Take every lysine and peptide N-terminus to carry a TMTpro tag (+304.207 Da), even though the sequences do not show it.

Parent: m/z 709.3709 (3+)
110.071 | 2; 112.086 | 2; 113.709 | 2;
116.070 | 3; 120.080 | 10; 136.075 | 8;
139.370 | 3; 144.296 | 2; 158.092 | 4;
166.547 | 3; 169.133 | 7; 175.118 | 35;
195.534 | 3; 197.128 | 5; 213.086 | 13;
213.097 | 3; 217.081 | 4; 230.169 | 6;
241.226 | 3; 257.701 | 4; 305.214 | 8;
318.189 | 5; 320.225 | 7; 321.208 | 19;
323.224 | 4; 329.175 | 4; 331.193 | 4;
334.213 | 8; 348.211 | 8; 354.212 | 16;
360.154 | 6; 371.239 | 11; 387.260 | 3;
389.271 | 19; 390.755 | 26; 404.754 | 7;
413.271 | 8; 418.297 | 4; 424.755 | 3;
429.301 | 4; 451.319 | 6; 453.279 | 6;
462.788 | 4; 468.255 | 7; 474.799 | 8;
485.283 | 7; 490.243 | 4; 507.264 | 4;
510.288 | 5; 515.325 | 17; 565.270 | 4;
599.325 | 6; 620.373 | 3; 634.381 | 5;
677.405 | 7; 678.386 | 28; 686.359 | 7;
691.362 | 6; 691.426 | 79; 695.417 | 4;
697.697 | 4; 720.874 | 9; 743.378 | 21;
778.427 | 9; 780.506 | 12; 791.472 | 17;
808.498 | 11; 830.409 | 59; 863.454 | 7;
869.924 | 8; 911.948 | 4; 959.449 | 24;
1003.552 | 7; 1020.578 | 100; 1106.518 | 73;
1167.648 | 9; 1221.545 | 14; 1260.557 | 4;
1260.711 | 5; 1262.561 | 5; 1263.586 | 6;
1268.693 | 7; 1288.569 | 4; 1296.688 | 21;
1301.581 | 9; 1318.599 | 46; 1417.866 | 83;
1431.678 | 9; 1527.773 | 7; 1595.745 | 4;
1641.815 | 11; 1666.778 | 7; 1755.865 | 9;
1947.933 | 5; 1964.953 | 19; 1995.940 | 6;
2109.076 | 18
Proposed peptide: RAYLPDFESGSNNPVR
Probability correct: 0.99
Not ruled out: -
Modified residues: only the fixed ones
Theoretical neutral mass: 2125.0877 Da
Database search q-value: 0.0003
From protein: Low-density lipoprotein receptor-related protein 2 (Lrp2, A2ARV4)
Residues: 4119-4134
Organism: Mus musculus
Neutral mass: 2125.091 Da
Fragment ions: R-NH3 immonium = 112.086 | F immonium = 120.080 | Y immonium = 136.075 | y1-NH3 = 158.092 | int PV-CO = 169.133 | y1 = 175.118 | int PV = 197.128 | int PD = 213.086 | int ES = 217.081 | whole tag = 305.214 | b3^2 = 348.211 | y3-NH3 = 354.212 | int PDF = 360.154 | y3 = 371.239 | b4^2 = 404.754 | b5^2 = 453.279 | y4-NH3 = 468.255 | y4 = 485.283 | b2-NH3 = 515.325 | y5 = 599.325 | b3-H2O = 677.405 | b3-NH3 = 678.386 | y6 = 686.359 | b3 = 695.417 | b10^2 = 720.874 | y7 = 743.378 | a4 = 780.506 | b4-NH3 = 791.472 | b4 = 808.498 | y8 = 830.409 | b13-NH3^2 = 869.924 | y9 = 959.449 | b6-NH3 = 1003.552 | b6 = 1020.578 | y10 = 1106.518 | b7 = 1167.648 | y11 = 1221.545 | a8 = 1268.693 | b8 = 1296.688 | y12-NH3 = 1301.581 | y12 = 1318.599 | y13 = 1431.678 | b11 = 1527.773 | b12 = 1641.815 | b13 = 1755.865

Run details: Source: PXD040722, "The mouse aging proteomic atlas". The sample derives from Mus musculus. Conditions of this sample: strain: C57BL/6J; genotype: wild type; mixed in run: ages 6, 15, 24 and 30 months. The sample was digested using trypsin. Instrument for these spectra: Orbitrap Fusion Lumos.